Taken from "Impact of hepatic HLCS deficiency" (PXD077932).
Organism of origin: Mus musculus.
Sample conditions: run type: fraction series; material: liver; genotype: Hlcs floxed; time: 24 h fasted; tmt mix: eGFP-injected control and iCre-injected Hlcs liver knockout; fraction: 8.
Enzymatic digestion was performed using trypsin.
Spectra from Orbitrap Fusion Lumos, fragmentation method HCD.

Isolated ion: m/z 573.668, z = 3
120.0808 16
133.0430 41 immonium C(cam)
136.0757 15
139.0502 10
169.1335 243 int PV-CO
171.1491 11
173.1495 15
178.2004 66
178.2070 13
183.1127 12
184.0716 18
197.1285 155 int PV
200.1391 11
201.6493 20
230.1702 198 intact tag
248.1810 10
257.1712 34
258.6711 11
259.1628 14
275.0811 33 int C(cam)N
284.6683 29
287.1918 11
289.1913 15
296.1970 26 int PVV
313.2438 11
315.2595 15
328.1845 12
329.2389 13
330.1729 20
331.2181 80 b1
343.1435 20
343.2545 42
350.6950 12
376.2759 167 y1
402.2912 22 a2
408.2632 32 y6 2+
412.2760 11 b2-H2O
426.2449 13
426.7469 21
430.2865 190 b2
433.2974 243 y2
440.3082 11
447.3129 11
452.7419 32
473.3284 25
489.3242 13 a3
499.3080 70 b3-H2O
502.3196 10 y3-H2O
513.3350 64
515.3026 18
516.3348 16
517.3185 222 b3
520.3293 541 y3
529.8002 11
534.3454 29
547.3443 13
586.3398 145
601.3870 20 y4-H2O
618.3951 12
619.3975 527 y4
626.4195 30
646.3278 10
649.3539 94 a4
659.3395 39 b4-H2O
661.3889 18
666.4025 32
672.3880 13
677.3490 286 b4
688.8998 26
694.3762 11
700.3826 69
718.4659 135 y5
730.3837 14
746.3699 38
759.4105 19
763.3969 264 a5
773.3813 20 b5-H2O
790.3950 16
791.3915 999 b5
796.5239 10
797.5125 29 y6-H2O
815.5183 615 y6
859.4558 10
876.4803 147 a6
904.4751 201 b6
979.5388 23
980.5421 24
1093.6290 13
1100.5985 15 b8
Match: (tmt)-TVSC(cam)NIPVVSGK(tmt)
Confidence: 0.99
Modifications: a TMT 6/10/11-plex tag on the N-terminus, carbamidomethylation on C4 and a TMT 6/10/11-plex tag on K12; Share of listed intensity explained: 82%; Protein match: Fibrinogen beta chain (Fgb, Q8K0E8); Position in protein: 218-229; Termini: one end was not made by the enzyme